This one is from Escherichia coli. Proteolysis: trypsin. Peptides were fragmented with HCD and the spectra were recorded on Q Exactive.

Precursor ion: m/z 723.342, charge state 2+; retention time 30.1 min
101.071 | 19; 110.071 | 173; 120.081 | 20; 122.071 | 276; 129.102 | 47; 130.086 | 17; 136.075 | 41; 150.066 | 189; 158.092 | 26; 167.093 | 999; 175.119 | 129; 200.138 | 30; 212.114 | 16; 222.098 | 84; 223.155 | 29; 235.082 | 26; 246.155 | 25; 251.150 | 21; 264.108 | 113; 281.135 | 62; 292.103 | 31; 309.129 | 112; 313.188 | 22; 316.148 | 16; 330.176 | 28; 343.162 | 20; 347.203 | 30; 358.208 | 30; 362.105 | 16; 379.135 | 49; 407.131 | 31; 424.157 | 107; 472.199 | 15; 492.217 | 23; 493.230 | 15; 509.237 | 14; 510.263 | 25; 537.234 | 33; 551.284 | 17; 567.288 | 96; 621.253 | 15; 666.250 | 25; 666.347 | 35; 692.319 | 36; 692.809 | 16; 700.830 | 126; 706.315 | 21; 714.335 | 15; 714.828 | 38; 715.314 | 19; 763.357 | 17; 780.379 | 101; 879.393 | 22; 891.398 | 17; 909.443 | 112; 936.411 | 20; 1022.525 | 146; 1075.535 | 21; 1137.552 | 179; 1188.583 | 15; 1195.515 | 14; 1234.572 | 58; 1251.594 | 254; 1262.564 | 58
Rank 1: (+57.02)-HNDLENVGYTAR 60%; H(+57.02)NDLENVGYTAR 30%
Positional isomers that this scan does not fully resolve.
Protein: Alanine--tRNA ligase (alaS, Q8X3W8); Protein positions: 75-86; Taxon: Escherichia coli
Fragment annotation for the leading candidate: 175.119 (y1), 246.155 (y2), 347.203 (y3), 510.263 (y4), 567.288 (y5), 909.443 (y8), 1022.525 (y9), 1137.552 (y10), 1251.594 (y11), 309.129 (b2), 424.157 (b3), 879.393 (b7), 936.411 (b8), 158.092 (y1-NH3), 330.176 (y3-NH3), 1234.572 (y11-NH3), 292.103 (b2-NH3), 407.131 (b3-NH3), 167.093 (a1), 281.135 (a2), 714.335 (p-H2O^2+), 714.828 (p-NH3^2+), 343.162 (int. NDL), 110.071 (Imm-H), 136.075 (Imm-Y)